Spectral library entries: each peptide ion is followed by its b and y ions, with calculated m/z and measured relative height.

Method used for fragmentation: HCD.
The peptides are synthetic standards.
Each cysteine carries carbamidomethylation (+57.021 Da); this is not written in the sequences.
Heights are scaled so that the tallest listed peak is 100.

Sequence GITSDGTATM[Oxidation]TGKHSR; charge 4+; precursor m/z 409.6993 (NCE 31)
171.113 = 57 [b2+]
175.119 = 53 [y1+]
200.109 = 9 [y3++]
262.151 = 38 [y2+]
292.667 = 12 [y5++]
343.191 = 13 [y6++]
399.210 = 91 [y3+]
416.708 = 56 [y7++]
467.232 = 89 [y8++]
502.751 = 100 [y9++]
527.305 = 30 [y4+]
553.275 = 36 [y10++]
581.785 = 80 [y11++]
584.326 = 63 [y5+]
639.299 = 70 [y12++]
682.815 = 39 [y13++]
685.374 = 98 [y6+]
832.409 = 30 [y7+]
933.457 = 23 [y8+]

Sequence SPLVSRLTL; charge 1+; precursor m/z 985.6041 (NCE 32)
185.092 = 18 [b2+]
298.176 = 98 [b3+]
397.245 = 70 [b4+]
484.277 = 21 [b5+]
502.335 = 8 [y4+]
589.367 = 14 [y5+]
640.378 = 100 [b6+]
688.435 = 13 [y6+]
753.462 = 25 [b7+]
801.519 = 10 [y7+]
854.509 = 48 [b8+]
898.572 = 12 [y8+]

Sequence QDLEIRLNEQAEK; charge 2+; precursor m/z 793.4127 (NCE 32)
147.113 = 54 [y1+]
244.093 = 32 [b2+]
276.155 = 41 [y2+]
347.193 = 43 [y3+]
357.177 = 22 [b3+]
475.251 = 19 [y4+]
486.219 = 15 [b4+]
550.807 = 24 [y9++]
556.291 = 9 [b9++]
599.304 = 4 [b5+]
604.294 = 11 [y5+]
615.328 = 2 [y10++]
620.320 = 12 [b10++]
655.839 = 8 [b11++]
671.870 = 100 [y11++]
718.337 = 10 [y6+]
720.360 = 6 [b12++]
729.383 = 12 [y12++]
755.405 = 15 [b6+]
831.421 = 12 [y7+]
868.489 = 11 [b7+]
982.532 = 14 [b8+]
987.522 = 15 [y8+]
1100.606 = 21 [y9+]
1111.574 = 43 [b9+]
1229.648 = 15 [y10+]
1239.633 = 30 [b10+]
1310.670 = 32 [b11+]
1342.733 = 8 [y11+]
1439.713 = 27 [b12+]

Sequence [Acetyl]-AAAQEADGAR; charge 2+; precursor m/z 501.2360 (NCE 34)
175.119 = 71 [y1+]
185.092 = 100 [b2+]
246.156 = 4 [y2+]
256.129 = 33 [b3+]
303.178 = 62 [y3+]
384.188 = 3 [b4+]
418.204 = 54 [y4+]
489.242 = 65 [y5+]
513.230 = 4 [b5+]
618.284 = 67 [y6+]
746.343 = 45 [y7+]
817.380 = 15 [y8+]
827.353 = 9 [b9+]
888.417 = 4 [y9+]

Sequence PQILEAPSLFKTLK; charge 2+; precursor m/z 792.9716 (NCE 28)
147.113 = 4 [y1+]
226.119 = 100 [b2+]
260.197 = 2 [y2+]
339.203 = 64 [b3+]
361.245 = 9 [y3+]
452.287 = 21 [b4+]
489.340 = 4 [y4+]
581.329 = 17 [b5+]
636.408 = 4 [y5+]
652.366 = 21 [b6+]
663.377 = 4 [b12++]
680.416 = 6 [y12++]
719.919 = 2 [b13++]
744.445 = 9 [y13++]
749.419 = 2 [b7+]
933.577 = 53 [y8+]
1004.614 = 34 [y9+]
1133.656 = 34 [y10+]
1246.741 = 40 [y11+]
1359.825 = 34 [y12+]

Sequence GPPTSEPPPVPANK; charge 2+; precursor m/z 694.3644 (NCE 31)
147.113 = 9 [y1+]
155.081 = 36 [b2+]
252.134 = 7 [b3+]
261.156 = 10 [y2+]
332.193 = 3 [y3+]
353.182 = 8 [b4+]
410.240 = 4 [y8++]
429.246 = 61 [y4+]
440.214 = 3 [b5+]
569.257 = 16 [b6+]
625.367 = 12 [y6+]
665.854 = 3 [y13++]
722.420 = 29 [y7+]
819.472 = 100 [y8+]
948.515 = 4 [y9+]
959.483 = 6 [b10+]
1035.547 = 8 [y10+]
1136.595 = 7 [y11+]
1233.647 = 30 [y12+]

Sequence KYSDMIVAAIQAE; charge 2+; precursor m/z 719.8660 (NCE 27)
148.060 = 38 [y1+]
219.098 = 77 [y2+]
292.166 = 2 [b2+]
347.156 = 47 [y3+]
379.198 = 2 [b3+]
419.212 = 11 [b7++]
454.731 = 45 [b8++]
460.240 = 15 [y4+]
490.250 = 58 [b9++]
494.225 = 5 [b4+]
531.277 = 6 [y5+]
546.792 = 23 [b10++]
602.314 = 11 [y6+]
610.821 = 6 [b11++]
625.265 = 6 [b5+]
646.339 = 18 [b12++]
701.383 = 8 [y7+]
738.349 = 29 [b6+]
837.417 = 39 [b7+]
908.455 = 37 [b8+]
979.492 = 100 [b9+]
1092.576 = 57 [b10+]
1220.634 = 22 [b11+]
1291.672 = 2 [b12+]

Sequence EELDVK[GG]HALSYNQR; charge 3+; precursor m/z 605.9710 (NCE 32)
175.119 = 10 [y1+]
259.092 = 26 [b2+]
303.178 = 3 [y2+]
417.220 = 18 [y3+]
494.752 = 32 [y8++]
580.284 = 27 [y4+]
615.821 = 43 [y9++]
665.355 = 32 [y10++]
667.316 = 100 [y5+]
722.868 = 69 [y11++]
779.410 = 61 [y12++]
780.400 = 63 [y6+]
843.932 = 7 [y13++]
851.437 = 70 [y7+]
988.496 = 63 [y8+]

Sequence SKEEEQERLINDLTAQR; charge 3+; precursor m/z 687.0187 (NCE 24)
175.119 = 3 [y1+]
216.134 = 30 [b2+]
294.677 = 2 [y5++]
345.177 = 8 [b3+]
374.215 = 2 [y3+]
474.219 = 5 [b4+]
475.262 = 10 [y4+]
508.736 = 3 [b8++]
565.278 = 11 [b9++]
588.346 = 14 [y5+]
600.346 = 3 [y10++]
603.262 = 3 [b5+]
621.820 = 28 [b10++]
664.868 = 6 [y11++]
678.841 = 14 [b11++]
703.373 = 5 [y6+]
728.897 = 16 [y12++]
736.355 = 22 [b12++]
792.897 = 12 [b13++]
793.418 = 28 [y13++]
817.416 = 18 [y7+]
843.421 = 6 [b14++]
857.940 = 34 [y14++]
922.461 = 100 [y15++]
930.500 = 6 [y8+]
1242.632 = 2 [b10+]

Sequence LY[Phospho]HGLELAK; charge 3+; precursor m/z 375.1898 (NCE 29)
147.113 = 100 [y1+]
218.150 = 55 [y2+]
247.594 = 41 [b3++]
276.104 = 7 [b4++]
331.234 = 25 [y3+]
384.224 = 8 [y7++]
460.277 = 32 [y4+]
494.180 = 23 [b3+]
505.739 = 47 [y8++]
551.201 = 49 [b4+]
630.382 = 10 [y6+]
664.285 = 30 [b5+]
793.328 = 67 [b6+]

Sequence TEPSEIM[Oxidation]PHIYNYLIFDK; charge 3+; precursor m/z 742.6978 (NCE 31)
147.113 = 37 [y1+]
231.098 = 100 [b2+]
262.140 = 53 [y2+]
409.208 = 100 [y3+]
522.292 = 32 [y4+]
635.376 = 6 [y5+]
663.348 = 34 [y10++]
711.874 = 47 [y11++]
785.392 = 21 [y12++]
798.440 = 8 [y6+]
841.934 = 24 [y13++]
906.455 = 32 [y14++]
912.483 = 21 [y7+]
949.971 = 89 [y15++]
998.498 = 95 [y16++]
1075.546 = 55 [y8+]
1188.630 = 26 [y9+]
1422.742 = 44 [y11+]

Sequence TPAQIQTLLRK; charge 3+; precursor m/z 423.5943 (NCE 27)
147.113 = 9 [y1+]
199.108 = 19 [b2+]
265.195 = 6 [y4++]
270.145 = 6 [b3+]
303.214 = 9 [y2+]
315.719 = 9 [y5++]
379.748 = 6 [y6++]
398.203 = 36 [b4+]
416.298 = 57 [y3+]
436.290 = 19 [y7++]
500.319 = 26 [y8++]
511.287 = 23 [b5+]
529.382 = 38 [y4+]
535.838 = 100 [y9++]
584.364 = 91 [y10++]
630.430 = 77 [y5+]
639.346 = 9 [b6+]
740.394 = 2 [b7+]
758.488 = 23 [y6+]
871.572 = 15 [y7+]
999.631 = 2 [y8+]

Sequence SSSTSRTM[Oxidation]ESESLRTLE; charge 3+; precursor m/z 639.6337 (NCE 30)
148.060 = 27 [y1+]
175.071 = 26 [b2+]
261.145 = 10 [y2+]
354.170 = 2 [b7++]
492.209 = 3 [b9++]
518.293 = 7 [y4+]
606.284 = 3 [b6+]
631.377 = 7 [y5+]
718.409 = 30 [y6+]
734.359 = 4 [y12++]
777.875 = 23 [y13++]
828.399 = 33 [y14++]
847.452 = 14 [y7+]
871.915 = 100 [y15++]
885.420 = 5 [b16++]
915.431 = 11 [y16++]
934.484 = 12 [y8+]
1063.527 = 7 [y9+]